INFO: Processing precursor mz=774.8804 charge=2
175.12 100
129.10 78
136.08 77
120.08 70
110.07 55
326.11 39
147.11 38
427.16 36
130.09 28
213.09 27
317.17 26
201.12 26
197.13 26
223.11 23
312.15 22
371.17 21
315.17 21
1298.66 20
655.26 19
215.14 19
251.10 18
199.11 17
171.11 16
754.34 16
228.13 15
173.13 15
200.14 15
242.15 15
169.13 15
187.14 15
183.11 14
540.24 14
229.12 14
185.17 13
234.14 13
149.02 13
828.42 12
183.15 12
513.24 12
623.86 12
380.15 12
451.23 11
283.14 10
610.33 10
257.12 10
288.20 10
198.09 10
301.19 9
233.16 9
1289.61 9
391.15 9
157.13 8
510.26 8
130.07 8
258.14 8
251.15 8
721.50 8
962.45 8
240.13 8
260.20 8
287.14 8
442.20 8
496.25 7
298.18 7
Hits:
1. VPTPDVSVVDLTC[+47.9847]R (high, 90%)
Modified residues: trioxidation on C13
Elemental formula: C64H109N17O25S
Explained intensity: 23%
Cleavages seen: 8 of 13
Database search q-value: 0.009
Measured neutral mass: 1547.746 Da
Order taken from the database: V1-P2, P4-V8
Fragment matches: 169.13 (a2) | 175.12 (y1) | 197.13 (b2) | 298.18 (b3) | 312.15 (int(PDV)) | 326.11 (y2) | 427.16 (y3) | 540.24 (y4) | 655.26 (y5) | 754.34 (y6)

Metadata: The sample derives from Schistosoma mansoni. Experimental condition: material: male posterior third (back end); time: adult, 45 days after mouse infection; sex: male. The digesting enzyme was trypsin.